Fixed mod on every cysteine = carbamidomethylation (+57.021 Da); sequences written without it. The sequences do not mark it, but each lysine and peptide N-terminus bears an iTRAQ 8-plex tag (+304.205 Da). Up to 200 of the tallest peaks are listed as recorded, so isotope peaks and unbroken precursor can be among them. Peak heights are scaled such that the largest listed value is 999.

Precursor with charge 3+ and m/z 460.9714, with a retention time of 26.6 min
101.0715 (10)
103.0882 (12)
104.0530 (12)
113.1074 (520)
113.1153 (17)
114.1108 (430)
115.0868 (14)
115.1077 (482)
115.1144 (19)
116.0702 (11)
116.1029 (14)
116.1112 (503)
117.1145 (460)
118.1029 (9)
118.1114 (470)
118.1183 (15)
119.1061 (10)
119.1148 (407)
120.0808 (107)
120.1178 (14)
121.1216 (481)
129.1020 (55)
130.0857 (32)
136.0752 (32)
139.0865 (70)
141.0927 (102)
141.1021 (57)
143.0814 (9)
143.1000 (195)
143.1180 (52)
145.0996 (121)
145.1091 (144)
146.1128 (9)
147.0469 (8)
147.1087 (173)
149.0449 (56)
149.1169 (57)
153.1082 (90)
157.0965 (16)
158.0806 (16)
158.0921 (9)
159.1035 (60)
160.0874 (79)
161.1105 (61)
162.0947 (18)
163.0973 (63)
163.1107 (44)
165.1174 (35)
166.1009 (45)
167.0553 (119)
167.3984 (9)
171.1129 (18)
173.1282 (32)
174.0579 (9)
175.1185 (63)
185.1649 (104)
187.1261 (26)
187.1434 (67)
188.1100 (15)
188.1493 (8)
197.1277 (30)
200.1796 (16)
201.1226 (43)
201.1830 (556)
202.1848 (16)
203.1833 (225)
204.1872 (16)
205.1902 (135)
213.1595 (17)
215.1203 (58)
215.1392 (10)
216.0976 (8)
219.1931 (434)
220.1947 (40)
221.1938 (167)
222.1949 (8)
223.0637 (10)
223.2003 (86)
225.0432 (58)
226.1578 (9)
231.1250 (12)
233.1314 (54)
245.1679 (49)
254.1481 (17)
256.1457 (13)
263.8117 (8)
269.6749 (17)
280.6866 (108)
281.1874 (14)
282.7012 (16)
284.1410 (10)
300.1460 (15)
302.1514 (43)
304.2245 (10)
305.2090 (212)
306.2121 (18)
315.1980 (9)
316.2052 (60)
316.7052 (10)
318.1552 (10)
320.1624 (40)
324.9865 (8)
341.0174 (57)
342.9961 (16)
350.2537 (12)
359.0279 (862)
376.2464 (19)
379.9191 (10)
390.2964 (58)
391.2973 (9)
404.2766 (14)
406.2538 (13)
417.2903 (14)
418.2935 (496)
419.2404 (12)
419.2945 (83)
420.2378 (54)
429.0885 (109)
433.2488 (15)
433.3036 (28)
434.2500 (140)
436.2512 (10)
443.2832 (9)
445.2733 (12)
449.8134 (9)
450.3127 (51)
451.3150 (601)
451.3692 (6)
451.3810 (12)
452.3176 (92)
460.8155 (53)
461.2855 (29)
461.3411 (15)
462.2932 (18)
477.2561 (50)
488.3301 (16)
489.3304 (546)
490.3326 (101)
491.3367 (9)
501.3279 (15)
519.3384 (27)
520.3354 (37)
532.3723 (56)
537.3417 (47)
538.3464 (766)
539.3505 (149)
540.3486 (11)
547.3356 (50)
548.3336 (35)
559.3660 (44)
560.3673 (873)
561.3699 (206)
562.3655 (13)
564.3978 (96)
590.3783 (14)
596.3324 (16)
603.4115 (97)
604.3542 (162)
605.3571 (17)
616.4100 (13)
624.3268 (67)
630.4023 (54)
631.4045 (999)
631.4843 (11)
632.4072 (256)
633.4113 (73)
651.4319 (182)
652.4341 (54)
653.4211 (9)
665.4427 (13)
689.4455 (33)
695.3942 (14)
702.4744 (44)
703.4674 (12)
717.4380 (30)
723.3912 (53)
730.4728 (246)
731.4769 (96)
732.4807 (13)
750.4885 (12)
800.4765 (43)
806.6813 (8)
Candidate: LAAAVISK (99%)
Elemental formula: C49[13C]14H113N15[15N]2O16
Theoretical neutral mass: 1379.8962 Da
Error: -2.7 ppm
Matched intensity: 60%
Bonds covered: 7 of 7
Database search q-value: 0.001
Source protein: Phytoene dehydrogenase (pds, B0JT71)
Residues: 448-455
Observed mass: 1379.892 Da
Stretches of unproven order: none
Labelled peaks:
113.11	reporter
113.12	reporter
114.11	reporter
115.09	internal-AA-28
115.11	reporter
115.11	reporter
116.10	reporter
116.11	reporter
117.11	reporter
118.10	reporter
118.11	reporter
118.12	reporter
119.11	reporter
119.11	reporter
120.12	reporter
121.12	reporter
143.08	internal-AA
143.12	internal-AV-28
171.11	internal-AV
173.13	internal-IS-28
185.16	internal-VI-28
201.12	internal-IS
213.16	internal-VI
269.67	y2(2+)
305.21	intact tag
306.21	intact tag+i
390.30	a1
391.30	a1+i
418.29	b1
419.29	b1+i
433.30	y1-18
451.32	y1
452.32	y1+i
489.33	b2
490.33	b2+i
491.34	b2+2i
520.34	y2-18
532.37	a3
538.35	y2
539.35	y2+i
540.35	y2+2i
560.37	b3
561.37	b3+i
603.41	a4
631.40	b4
632.41	b4+i
633.41	b4+2i
651.43	y3
652.43	y3+i
702.47	a5
730.47	b5
731.48	b5+i
732.48	b5+2i

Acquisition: The sample material stems from Microcystis aeruginosa. Conditions of this sample: strain: FACHB-905; material: cells; medium: BG-11 with varied phosphorus; time: 7 days; mixed conditions: phosphorus 5.4 mg/L (2 replicates), 0.054 mg/L (3 replicates), 0 mg/L (3 replicates); fraction: SCX fraction 6. Proteolysis was carried out with trypsin. MS/MS on Q Exactive HF, fragmentation by HCD.